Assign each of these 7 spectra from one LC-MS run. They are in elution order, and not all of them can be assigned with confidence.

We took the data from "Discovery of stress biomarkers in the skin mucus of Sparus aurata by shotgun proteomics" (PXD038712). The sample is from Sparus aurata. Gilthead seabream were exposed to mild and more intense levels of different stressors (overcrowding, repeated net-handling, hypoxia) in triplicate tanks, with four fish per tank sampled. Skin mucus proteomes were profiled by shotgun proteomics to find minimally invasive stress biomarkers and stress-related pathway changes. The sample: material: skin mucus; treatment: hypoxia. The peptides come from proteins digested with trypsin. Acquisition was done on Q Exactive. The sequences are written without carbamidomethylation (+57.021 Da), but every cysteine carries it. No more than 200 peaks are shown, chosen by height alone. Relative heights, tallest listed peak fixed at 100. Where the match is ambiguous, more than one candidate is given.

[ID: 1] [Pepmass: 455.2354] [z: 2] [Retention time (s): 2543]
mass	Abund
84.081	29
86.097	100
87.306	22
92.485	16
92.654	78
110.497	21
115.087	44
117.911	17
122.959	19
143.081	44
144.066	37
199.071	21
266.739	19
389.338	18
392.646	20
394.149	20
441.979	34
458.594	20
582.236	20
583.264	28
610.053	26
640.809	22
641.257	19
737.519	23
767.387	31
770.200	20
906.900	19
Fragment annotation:
583.264,y4
767.387,y6 +AL
143.081,b2 +AA
115.087,a2
86.097,imm L/I
Suggested sequence: AAALCFTR
Estimated probability: 85%
Mods: only the fixed ones
Formula: C39H64N12O11S
Explained intensity: 31%
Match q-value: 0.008

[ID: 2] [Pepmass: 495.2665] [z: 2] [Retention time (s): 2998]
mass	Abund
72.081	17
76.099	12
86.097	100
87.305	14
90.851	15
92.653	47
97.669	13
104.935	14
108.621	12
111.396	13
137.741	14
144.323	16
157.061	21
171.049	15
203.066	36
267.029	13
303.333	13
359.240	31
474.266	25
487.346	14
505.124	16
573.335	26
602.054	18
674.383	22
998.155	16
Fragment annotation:
359.240,y3 +AIR
474.266,y4 +D
573.335,y5 +V
674.383,y6 +T
203.066,b2 +SD
72.081,imm V
86.097,imm L/I
Suggested sequence: SDLTVDAIR
Estimated probability: 99%
Mods: none
Formula: C41H72N12O16
Explained intensity: 47%
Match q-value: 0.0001
Protein: Glucose-6-phosphate 1-dehydrogenase (G6PD, A0A671W2T6)
Protein positions: 98-106
Organism: Sparus aurata

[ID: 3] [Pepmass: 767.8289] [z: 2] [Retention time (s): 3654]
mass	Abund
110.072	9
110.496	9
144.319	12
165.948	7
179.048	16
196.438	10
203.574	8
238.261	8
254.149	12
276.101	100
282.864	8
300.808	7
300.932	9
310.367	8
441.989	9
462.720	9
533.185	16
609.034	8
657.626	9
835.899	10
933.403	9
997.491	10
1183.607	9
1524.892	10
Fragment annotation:
179.048,y1 +C
276.101,y2 +P
533.185,y4 +PC
254.149,b3-H2O
Suggested sequence: GLTVEQDASTPCPC
Estimated probability: 60%

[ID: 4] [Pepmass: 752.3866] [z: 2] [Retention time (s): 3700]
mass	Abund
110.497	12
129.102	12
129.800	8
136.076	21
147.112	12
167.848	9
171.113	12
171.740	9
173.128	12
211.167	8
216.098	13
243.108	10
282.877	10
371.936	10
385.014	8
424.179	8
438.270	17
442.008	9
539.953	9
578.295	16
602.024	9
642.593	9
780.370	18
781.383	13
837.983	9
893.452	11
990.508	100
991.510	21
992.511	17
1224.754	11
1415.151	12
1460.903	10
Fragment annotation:
147.112,y1 +K
578.295,y5
780.370,y7 +AM
893.452,y8 +L
990.508,y9 +P
171.113,b2 +VA
129.102,y1-H2O
991.510,y9 iso1
992.511,y9 iso2
Suggested sequence: VATNQPLAMTCGLK
Estimated probability: 90%
Mods: only the fixed ones
Formula: C63H110N18O20S2
Explained intensity: 47%
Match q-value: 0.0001
Protein: Maestro heat-like repeat family member 1 (mroh1, A0A671WT89)
Protein positions: 1200-1213
Organism: Sparus aurata

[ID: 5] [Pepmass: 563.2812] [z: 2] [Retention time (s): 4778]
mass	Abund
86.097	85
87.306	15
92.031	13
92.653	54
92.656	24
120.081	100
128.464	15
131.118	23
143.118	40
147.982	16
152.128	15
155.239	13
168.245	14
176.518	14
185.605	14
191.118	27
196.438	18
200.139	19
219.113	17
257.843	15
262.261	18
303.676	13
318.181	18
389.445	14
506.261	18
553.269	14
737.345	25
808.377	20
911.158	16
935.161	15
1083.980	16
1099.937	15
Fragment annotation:
506.261,y4
737.345,y7 +SGS
808.377,y8 +A
318.181,b3 +GIF
143.118,a2
191.118,internal FA-CO
219.113,internal FA
86.097,imm L/I
120.081,imm F
Suggested sequence: GIFASGSPFDK
Estimated probability: 90%
Mods: none
Formula: C52H76N12O16
Explained intensity: 47%
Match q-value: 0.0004
Protein: Malic enzyme (ME3, A0A671V5N0)
Protein positions: 474-484
Organism: Sparus aurata

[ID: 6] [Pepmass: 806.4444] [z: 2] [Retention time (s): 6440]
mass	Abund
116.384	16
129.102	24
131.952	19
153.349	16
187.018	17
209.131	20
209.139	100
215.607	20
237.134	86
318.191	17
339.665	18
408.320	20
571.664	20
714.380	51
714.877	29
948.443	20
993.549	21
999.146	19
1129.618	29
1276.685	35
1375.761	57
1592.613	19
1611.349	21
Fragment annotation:
1129.618,y11
1276.685,y12 +F
1375.761,y13 +V
237.134,b2 +HV
318.191,b3-H2O
209.139,a2
Suggested sequence: HVVFGSVVEGLDVVR
Estimated probability: 60%

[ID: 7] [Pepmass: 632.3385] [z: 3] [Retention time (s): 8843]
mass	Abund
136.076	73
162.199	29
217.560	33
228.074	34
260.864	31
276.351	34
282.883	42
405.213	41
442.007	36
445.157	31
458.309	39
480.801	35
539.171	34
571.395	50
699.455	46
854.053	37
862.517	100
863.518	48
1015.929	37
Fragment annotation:
458.309,y4
571.395,y5 +L
699.455,y6 +Q
862.517,y7 +Y
405.213,internal IYQ
136.076,imm Y
863.518,y7 iso1
Suggested sequence: DAGFSLNNTIYQLLVAR
Estimated probability: 90%
Mods: none
Formula: C85H135N23O26
Explained intensity: 49%
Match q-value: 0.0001